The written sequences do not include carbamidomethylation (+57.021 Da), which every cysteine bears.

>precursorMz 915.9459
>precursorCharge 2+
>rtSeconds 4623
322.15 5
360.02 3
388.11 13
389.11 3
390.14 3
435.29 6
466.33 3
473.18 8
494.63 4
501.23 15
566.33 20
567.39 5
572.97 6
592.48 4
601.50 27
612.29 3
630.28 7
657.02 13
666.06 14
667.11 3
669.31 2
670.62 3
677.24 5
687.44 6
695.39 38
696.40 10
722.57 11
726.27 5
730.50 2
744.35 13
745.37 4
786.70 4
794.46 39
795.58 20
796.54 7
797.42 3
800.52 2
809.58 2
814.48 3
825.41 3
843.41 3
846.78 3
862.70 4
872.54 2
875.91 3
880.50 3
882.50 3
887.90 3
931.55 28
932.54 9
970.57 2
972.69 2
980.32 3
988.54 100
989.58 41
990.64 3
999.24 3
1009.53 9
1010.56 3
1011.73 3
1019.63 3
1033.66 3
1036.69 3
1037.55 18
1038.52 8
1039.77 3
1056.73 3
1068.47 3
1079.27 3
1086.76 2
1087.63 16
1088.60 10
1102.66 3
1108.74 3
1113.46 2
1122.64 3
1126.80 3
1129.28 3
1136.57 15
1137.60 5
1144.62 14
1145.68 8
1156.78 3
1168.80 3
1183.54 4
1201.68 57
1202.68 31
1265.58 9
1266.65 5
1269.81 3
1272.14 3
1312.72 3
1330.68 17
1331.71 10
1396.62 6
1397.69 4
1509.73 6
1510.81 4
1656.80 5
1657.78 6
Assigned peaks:
  322.15 y2
  435.29 y3
  566.33 y4
  695.39 y5
  794.46 y6
  931.55 y7
  988.54 y8
  1087.63 y9
  1144.62 y10
  1201.68 y11
  601.50 y11++
  1330.68 y12
  666.06 y12++
  722.57 y13++
  388.11 b3
  501.23 b4
  630.28 b5
  687.44 b6
  744.35 b7
  843.41 b8
  1037.55 b10
  1136.57 b11
  1265.58 b12
  1396.62 b13
  1509.73 b14
  1656.80 b15
  970.57 y8-H2O
  1183.54 y11-H2O
  1312.72 y12-H2O
  657.02 y12-H2O++
  612.29 b5-H2O
  669.31 b6-H2O
  726.27 b7-H2O
  825.41 b8-H2O
  882.50 b9-H2O
  473.18 a4
  1009.53 a10
  389.11 b3 isotope
  567.39 y4 isotope
  696.40 y5 isotope
  745.37 b7 isotope
  795.58 y6 isotope
  932.54 y7 isotope
  989.58 y8 isotope
  1038.52 b10 isotope
  1088.60 y9 isotope
  1137.60 b11 isotope
  1145.68 y10 isotope
  1202.68 y11 isotope
  1266.65 b12 isotope
  1331.71 y12 isotope
  1397.69 b13 isotope
  1510.81 b14 isotope
  1657.78 b15 isotope
Peptide matches: {"(pyro)-QEFLEGGVGHVEMLFR": 0.99}
Mass error: +0.1 ppm | Protein's organism: Mus musculus | Measured neutral mass: 1829.877 Da

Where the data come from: Organisms in this study: Mus musculus and Rattus norvegicus. Digestion enzyme: trypsin. Spectra were acquired by CID fragmentation. Fragments were measured at unit resolution, so match them within 0.5 m/z.